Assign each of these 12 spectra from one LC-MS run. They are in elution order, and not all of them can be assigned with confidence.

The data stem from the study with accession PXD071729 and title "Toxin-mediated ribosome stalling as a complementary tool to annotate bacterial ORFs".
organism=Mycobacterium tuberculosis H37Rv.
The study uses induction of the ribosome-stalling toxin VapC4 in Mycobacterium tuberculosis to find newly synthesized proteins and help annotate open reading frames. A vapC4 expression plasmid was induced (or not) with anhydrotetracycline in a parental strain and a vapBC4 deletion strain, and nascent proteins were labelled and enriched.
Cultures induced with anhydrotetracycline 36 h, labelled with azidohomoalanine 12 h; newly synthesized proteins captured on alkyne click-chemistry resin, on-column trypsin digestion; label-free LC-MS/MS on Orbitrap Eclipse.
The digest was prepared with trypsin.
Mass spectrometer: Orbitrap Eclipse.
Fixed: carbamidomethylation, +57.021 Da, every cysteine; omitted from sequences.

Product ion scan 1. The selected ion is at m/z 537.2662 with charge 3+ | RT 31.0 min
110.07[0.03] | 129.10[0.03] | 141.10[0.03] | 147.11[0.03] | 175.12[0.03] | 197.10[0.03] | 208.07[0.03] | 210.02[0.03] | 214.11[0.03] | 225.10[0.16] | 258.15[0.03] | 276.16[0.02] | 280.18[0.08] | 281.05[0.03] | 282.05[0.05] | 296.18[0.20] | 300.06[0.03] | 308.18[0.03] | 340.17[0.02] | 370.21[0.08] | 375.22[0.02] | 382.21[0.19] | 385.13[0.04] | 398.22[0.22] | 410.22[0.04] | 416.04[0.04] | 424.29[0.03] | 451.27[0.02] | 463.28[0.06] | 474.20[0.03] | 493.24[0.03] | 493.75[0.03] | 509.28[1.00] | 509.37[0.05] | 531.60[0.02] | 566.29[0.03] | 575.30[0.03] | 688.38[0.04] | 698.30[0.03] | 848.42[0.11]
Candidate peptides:
* QAAAHHQQTADYLR (0.60)
* anything else (0.40)
Precursor neutral mass: 1608.777 Da
Annotated peaks: 175.12 y1 +R | 451.27 y3 +YL | 566.29 y4 +D | 848.42 y7-H2O | 531.60 precursor-NH3(3+) | 110.07 Imm-H
Likely co-fragmented peptide: SHCIAEVEK/2 at m/z 536.76, with 147.11 y1 | 225.10 b2 | 276.16 y2 | 375.22 y3 | 385.13 b3 | 575.30 y5 | 688.38 y6 | 698.30 b6

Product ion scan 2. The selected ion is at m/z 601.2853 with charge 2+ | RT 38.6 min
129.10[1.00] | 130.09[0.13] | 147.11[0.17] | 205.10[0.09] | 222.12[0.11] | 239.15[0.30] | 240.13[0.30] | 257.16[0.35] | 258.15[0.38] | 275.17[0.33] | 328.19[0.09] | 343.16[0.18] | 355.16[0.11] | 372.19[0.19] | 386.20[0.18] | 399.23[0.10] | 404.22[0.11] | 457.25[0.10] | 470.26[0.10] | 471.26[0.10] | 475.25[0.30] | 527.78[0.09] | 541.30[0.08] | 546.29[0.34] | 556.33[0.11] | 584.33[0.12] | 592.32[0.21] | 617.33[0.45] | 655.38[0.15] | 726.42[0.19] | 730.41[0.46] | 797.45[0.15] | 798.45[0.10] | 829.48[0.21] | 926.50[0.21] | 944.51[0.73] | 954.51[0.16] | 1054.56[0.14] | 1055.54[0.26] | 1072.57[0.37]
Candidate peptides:
* CSPSDVVGPQR (0.90)
Modified residues: only the fixed ones
Explained intensity: 6%
Organism: Mycobacterium tuberculosis
Precursor neutral mass: 1200.556 Da
Annotated peaks: 457.25 y4 | 556.33 y5 +V | 655.38 y6 +V | 954.51 y9 +PSD
Likely co-fragmented peptide: KQDVLAAAEQK/2 at m/z 600.83, with 147.11 y1 | 257.16 b2 | 275.17 y2 | 372.19 b3 | 404.22 y3 | 471.26 b4 | 475.25 y4 | 546.29 y5 | 617.33 y6 | 726.42 b7 | 730.41 y7 | 797.45 b8 | 829.48 y8 | 926.50 b9 | 944.51 y9 | 1054.56 b10 | 1072.57 y10

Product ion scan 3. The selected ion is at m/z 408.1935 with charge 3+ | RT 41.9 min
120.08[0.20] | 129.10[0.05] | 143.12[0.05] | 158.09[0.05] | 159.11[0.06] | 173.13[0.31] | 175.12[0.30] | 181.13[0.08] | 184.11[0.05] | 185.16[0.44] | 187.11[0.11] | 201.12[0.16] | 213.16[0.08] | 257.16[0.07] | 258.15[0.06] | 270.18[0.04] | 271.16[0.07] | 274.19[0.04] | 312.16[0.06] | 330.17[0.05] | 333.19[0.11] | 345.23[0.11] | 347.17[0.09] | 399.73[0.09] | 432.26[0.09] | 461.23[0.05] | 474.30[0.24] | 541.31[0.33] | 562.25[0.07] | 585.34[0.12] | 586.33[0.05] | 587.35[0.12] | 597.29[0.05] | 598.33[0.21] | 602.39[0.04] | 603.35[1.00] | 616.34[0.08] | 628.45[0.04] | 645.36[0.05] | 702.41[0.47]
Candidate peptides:
* VSDLDAMCRR (0.90)
Modified residues: only the fixed ones
Explained intensity: 13%
Organism: Mycobacterium tuberculosis
Precursor neutral mass: 1221.559 Da
Annotated peaks: 175.12 y1 +R | 347.17 y5(2+) | 461.23 y7(2+) +LD | 562.25 y9(2+) +SD | 187.11 b2 +VS | 158.09 y1-NH3 | 159.11 a2

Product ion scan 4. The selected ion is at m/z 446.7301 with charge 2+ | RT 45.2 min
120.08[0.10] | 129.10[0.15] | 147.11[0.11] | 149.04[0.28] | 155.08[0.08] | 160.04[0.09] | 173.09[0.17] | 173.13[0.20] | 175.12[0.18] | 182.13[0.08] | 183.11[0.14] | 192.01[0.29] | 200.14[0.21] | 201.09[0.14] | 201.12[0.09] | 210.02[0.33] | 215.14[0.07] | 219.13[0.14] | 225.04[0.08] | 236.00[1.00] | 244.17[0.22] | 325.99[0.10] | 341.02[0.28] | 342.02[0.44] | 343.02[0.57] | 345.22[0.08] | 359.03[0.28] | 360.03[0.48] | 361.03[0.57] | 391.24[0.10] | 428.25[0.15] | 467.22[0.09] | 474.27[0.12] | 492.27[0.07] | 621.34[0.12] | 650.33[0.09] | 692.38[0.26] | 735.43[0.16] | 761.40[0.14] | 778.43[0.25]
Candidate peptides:
* AEAFEAVR (0.90)
Modified residues: none
Explained intensity: 14%
Organism: Mycobacterium tuberculosis
Precursor neutral mass: 891.446 Da
Annotated peaks: 175.12 y1 +R | 345.22 y3 +AV | 474.27 y4 +E | 621.34 y5 +F | 692.38 y6 +A | 201.09 b2 +AE | 173.09 a2 | 120.08 Imm-F

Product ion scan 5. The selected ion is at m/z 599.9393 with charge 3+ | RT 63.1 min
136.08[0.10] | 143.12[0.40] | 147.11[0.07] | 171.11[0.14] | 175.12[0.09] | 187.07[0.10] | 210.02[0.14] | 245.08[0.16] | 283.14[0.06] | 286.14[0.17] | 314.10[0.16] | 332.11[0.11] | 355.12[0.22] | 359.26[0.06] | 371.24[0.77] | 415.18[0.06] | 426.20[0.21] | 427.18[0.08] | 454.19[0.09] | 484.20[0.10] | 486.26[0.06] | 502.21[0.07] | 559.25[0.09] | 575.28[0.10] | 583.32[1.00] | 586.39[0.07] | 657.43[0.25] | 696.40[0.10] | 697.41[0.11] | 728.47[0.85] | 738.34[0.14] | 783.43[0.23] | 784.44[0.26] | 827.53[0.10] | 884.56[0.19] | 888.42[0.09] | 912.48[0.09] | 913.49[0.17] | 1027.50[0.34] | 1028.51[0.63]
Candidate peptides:
* SHDQYNTTIYGLDDR (0.60)
* anything else (0.40)
Precursor neutral mass: 1796.796 Da
Annotated peaks: 175.12 y1 +R | 575.28 y5 | 738.34 y6 +Y | 136.08 Imm-Y

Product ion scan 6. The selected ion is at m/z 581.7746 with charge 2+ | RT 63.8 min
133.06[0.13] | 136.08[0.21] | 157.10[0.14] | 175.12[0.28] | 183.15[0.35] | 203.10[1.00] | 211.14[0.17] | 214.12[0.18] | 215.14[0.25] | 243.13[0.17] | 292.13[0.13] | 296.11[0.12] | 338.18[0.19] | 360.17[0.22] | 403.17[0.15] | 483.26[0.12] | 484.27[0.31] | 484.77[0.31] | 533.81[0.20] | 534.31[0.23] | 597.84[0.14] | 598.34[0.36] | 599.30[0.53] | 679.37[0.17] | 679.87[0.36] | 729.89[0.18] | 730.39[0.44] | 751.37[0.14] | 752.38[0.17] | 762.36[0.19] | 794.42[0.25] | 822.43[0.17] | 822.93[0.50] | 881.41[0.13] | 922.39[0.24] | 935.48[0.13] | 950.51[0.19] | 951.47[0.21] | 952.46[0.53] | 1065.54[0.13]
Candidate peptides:
* TGAGLTICDAPS (0.60)
* anything else (0.40)
Precursor neutral mass: 1161.535 Da
Annotated peaks: 203.10 y2 +PS | 483.26 b6-H2O

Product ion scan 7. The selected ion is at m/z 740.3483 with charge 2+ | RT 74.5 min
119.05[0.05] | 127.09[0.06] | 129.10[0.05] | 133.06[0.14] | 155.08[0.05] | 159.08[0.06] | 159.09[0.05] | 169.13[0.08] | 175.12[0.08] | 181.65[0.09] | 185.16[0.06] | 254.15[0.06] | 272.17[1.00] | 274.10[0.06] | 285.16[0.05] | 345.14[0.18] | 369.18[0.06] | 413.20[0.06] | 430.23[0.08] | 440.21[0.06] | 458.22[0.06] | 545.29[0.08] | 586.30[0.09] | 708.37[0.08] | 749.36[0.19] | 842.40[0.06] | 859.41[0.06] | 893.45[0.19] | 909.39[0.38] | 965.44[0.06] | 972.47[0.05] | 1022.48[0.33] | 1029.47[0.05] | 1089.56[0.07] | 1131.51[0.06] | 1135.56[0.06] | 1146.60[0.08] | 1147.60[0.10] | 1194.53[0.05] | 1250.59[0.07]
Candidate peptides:
* ASADLLCYAQDPR (0.99)
Modified residues: only the fixed ones
Explained intensity: 61%
Organism: Mycobacterium tuberculosis
Precursor neutral mass: 1478.682 Da
Annotated peaks: 175.12 y1 +R | 272.17 y2 +P | 586.30 y5 +AQD | 749.36 y6 +Y | 909.39 y7 +C | 1022.48 y8 +L | 1135.56 y9 +L | 1250.59 y10 +D | 159.08 b2 +AS | 345.14 b4 +AD | 458.22 b5 +L | 965.44 b9 | 440.21 b5-H2O | 430.23 a5 | 274.10 internal-SAD
Likely co-fragmented peptide: LVNTSSEAGLVGPVGQANYAAAK/3 at m/z 739.72, with 708.37 y7 | 893.45 y9 | 1089.56 y11 | 1146.60 y12

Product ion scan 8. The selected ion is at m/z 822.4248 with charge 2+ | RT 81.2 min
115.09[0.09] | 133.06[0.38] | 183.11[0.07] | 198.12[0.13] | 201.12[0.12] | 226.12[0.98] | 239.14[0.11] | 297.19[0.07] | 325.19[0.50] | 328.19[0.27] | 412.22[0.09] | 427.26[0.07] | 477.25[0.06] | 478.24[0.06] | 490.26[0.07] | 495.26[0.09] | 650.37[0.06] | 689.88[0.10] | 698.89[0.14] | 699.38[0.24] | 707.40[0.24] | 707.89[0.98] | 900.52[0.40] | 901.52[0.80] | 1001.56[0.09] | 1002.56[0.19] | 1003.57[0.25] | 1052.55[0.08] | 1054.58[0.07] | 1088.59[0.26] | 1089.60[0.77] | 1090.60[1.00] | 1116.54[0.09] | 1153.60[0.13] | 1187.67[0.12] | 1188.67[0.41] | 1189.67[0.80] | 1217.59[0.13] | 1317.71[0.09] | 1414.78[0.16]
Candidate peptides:
* (+42.01)-TIAVTGSIATDHLM(+15.99)R (0.60)
* anything else (0.40)
Precursor neutral mass: 1642.835 Da
Annotated peaks: 1116.54 y10 | 1217.59 y11 +T | 328.19 b3 +(+42.01)-TIA | 427.26 b4 +V | 478.24 y8-NH3(2+) | 1052.55 y10-CH4SO | 1153.60 y11-CH4SO | 239.14 b2-H2O

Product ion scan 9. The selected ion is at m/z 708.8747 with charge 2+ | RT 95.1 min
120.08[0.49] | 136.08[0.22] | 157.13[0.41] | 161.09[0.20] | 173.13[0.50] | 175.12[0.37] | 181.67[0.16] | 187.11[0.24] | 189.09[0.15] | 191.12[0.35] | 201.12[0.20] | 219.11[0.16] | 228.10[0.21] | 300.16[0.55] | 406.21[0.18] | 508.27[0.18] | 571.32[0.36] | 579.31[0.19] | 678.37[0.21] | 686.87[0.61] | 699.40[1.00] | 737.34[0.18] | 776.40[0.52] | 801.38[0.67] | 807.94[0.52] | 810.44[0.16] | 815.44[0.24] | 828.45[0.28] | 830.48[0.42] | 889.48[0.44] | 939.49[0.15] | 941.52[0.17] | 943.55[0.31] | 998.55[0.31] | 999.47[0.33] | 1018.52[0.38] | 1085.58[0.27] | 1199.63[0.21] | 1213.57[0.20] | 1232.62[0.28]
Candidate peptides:
* AIDVEIGDVVMGAK (0.90)
Modified residues: none
Explained intensity: 23%
Organism: Mycobacterium tuberculosis
Precursor neutral mass: 1415.735 Da
Annotated peaks: 406.21 y4 | 776.40 y8 | 889.48 y9 +I | 1018.52 y10 +E | 1232.62 y12 +DV | 300.16 b3 +AID | 201.12 y2-NH3 | 157.13 a2

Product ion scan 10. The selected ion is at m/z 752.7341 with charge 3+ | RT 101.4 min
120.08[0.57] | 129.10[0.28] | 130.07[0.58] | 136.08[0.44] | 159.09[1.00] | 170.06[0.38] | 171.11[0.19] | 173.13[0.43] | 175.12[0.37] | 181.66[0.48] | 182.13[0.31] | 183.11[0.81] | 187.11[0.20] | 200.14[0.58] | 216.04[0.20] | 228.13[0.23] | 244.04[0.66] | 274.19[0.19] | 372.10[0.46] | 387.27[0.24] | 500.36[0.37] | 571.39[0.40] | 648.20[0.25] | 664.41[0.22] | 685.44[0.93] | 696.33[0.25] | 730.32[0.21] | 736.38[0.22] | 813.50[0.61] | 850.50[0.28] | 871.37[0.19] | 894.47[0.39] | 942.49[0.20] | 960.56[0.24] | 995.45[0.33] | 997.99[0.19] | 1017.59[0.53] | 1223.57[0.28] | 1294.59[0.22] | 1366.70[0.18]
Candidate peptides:
* KGDLIFYGPEGTQSVALYLGK (0.60)
* anything else (0.40)
Precursor neutral mass: 2255.180 Da
Annotated peaks: 664.41 y6 | 850.50 y8 +SV | 894.47 b8 | 129.10 y1-H2O | 187.11 y2-NH3 | 960.56 y9-H2O | 120.08 Imm-F | 136.08 Imm-Y

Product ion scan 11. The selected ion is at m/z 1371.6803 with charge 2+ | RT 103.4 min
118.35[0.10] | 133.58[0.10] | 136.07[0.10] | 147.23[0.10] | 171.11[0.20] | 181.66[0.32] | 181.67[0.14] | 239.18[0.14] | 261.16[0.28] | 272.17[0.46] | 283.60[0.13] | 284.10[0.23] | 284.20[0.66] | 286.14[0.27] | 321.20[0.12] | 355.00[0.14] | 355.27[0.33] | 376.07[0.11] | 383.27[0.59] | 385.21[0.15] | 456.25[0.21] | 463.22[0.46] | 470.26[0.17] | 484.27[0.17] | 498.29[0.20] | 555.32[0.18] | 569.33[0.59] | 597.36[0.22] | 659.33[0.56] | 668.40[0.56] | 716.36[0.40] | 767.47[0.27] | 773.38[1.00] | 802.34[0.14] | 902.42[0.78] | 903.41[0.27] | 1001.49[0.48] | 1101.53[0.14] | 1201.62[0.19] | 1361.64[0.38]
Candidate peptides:
* VALVVDAVEGDDVVCTVVEGGPVSDNK (0.99)
Modified residues: only the fixed ones
Explained intensity: 65%
Organism: Mycobacterium tuberculosis
Precursor neutral mass: 2741.346 Da
Annotated peaks: 261.16 y2 +NK | 463.22 y4 +SD | 659.33 y6 +PV | 716.36 y7 +G | 773.38 y8 +G | 902.42 y9 +E | 1001.49 y10 +V | 1201.62 y12 +TV | 1361.64 y13 +C | 171.11 b2 +VA | 284.20 b3 +L | 383.27 b4 +V | 597.36 b6 +VD | 668.40 b7 +A | 767.47 b8 +V | 355.27 a4 | 286.14 internal-VDA | 385.21 internal-VVDA

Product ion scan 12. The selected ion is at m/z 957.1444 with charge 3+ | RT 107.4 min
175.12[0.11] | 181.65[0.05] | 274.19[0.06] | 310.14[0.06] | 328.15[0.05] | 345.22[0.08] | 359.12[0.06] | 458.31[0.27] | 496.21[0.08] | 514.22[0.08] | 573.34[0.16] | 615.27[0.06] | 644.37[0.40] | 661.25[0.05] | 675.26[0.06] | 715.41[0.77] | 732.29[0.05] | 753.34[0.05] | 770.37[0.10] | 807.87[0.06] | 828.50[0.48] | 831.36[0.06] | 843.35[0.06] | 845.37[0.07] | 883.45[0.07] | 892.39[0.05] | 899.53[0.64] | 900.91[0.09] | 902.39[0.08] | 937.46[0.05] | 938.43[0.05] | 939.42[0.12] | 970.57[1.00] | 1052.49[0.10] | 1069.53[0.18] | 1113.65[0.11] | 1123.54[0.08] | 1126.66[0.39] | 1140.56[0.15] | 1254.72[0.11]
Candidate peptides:
* ADPTETNNLLAGDDSTQGVAAIAADLAVR (0.99)
Modified residues: none
Explained intensity: 85%
Organism: Mycobacterium tuberculosis
Precursor neutral mass: 2868.411 Da
Annotated peaks: 175.12 y1 +R | 274.19 y2 +V | 345.22 y3 +A | 458.31 y4 +L | 573.34 y5 +D | 644.37 y6 +A | 715.41 y7 +A | 828.50 y8 +I | 899.53 y9 +A | 970.57 y10 +A | 1126.66 y12 +GV | 1254.72 y13 +Q | 514.22 b5 | 615.27 b6 +T | 843.35 b8 +NN | 1069.53 b10 +LL | 1140.56 b11 +A | 496.21 b5-H2O | 938.43 b9-H2O | 939.42 b9-NH3 | 1052.49 b10-NH3 | 1123.54 b11-NH3 | 310.14 internal-PTE-H2O | 328.15 internal-PTE | 359.12 internal-AGDD